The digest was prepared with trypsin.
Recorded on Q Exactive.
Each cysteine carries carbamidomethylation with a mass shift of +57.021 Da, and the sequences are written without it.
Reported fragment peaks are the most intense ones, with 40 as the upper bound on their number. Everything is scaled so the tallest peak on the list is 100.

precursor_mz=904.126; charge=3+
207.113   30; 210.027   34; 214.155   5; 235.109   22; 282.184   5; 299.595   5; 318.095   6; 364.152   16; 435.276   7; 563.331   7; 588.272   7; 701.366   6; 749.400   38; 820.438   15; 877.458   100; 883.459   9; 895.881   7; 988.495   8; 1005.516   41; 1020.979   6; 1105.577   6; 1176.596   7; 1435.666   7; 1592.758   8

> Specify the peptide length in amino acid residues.
The peptide has 25 residues.

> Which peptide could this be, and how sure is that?
AYEAQFGKPIAVDSDLQGAGEQFIR - fairly confident, 90%

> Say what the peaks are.
435.276: y3; 563.331: y4; 749.400: y6; 820.438: y7; 877.458: y8; 1005.516: y9; 1435.666: y13; 235.109: b2; 364.152: b3; 1105.577: b10; 1176.596: b11; 1592.758: b15; 988.495: y9-NH3; 207.113: a2; 282.184: internal-PIA; 318.095: internal-DSD

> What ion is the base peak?
m/z 877.458 corresponds to y8, i.e. the last 8 residues (GAGEQFIR), charge 1+.

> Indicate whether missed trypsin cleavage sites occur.
Zero missed sites.

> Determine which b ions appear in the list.
b2, b3, b10, b11 and b15.